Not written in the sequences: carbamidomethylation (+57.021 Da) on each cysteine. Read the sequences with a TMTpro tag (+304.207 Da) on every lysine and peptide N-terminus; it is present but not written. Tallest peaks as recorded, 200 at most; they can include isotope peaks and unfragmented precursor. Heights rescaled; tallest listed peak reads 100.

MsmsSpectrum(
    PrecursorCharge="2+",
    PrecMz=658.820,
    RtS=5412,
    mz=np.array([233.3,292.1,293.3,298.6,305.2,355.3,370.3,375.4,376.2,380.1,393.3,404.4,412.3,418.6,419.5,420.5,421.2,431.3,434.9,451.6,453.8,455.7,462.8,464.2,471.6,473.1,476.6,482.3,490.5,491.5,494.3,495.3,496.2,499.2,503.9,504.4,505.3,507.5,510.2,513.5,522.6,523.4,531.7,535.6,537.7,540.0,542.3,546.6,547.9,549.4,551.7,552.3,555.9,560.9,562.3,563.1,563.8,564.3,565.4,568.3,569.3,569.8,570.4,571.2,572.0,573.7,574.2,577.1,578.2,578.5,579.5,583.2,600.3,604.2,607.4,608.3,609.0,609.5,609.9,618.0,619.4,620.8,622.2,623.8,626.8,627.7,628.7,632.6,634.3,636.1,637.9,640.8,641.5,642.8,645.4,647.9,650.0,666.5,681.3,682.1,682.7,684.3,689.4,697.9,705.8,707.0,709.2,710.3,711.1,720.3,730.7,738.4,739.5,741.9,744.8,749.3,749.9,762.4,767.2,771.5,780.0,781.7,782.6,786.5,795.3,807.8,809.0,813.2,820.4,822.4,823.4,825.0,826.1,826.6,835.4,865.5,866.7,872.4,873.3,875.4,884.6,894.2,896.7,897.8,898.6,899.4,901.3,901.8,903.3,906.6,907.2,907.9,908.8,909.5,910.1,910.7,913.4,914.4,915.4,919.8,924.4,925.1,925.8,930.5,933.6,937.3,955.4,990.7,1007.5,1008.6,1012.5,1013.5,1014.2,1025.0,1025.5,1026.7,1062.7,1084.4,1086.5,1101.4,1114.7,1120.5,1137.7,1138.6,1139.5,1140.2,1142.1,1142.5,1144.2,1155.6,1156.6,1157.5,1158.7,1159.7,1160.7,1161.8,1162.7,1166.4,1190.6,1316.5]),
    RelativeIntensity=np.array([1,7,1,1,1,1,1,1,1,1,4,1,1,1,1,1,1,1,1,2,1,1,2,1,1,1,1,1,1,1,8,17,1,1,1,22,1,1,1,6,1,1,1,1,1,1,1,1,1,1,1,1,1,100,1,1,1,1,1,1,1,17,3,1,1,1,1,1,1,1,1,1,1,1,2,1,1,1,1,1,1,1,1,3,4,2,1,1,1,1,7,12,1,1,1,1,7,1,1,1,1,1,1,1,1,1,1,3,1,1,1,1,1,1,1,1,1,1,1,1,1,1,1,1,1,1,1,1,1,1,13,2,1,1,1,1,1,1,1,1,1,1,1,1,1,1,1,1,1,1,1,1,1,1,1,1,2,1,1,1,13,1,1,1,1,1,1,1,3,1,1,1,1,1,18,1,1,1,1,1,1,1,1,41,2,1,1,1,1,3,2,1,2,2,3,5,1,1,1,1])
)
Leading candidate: NCMLTTLC (prob. 0.99)
Matched intensity: 30%; Bonds covered: 5 of 7; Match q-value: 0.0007; Protein: Rhodopsin (Rho, P15409); Position in protein: 315-322; Measured neutral mass: 1315.625 Da; Cleavage: one end was not made by the enzyme; Order not fixed by the main ion series: N1-M3
Assigned peaks: 1138.6 [b7], 1025.5 [b6], 924.4 [b5], 823.4 [b4], 494.3 [y4], 650.0 [p-H2O++], 292.1 [y2], 393.3 [y3], 1007.5 [b6-H2O], 710.3 [b3], 1139.5 [b7 isotope], 1026.7 [b6 isotope], 1008.6 [b6-H2O isotope]

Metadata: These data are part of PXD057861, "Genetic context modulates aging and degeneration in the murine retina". Organism: Mus musculus. Recorded for this sample: material: retina; mixed conditions: nine mouse strains at 4, 12 and 18 months, both sexes, plus pooled carrier channel. The protease here was trypsin. Spectra from Orbitrap Eclipse, fragmentation method CID. Fragments were measured at unit resolution, so match them within 0.5 m/z.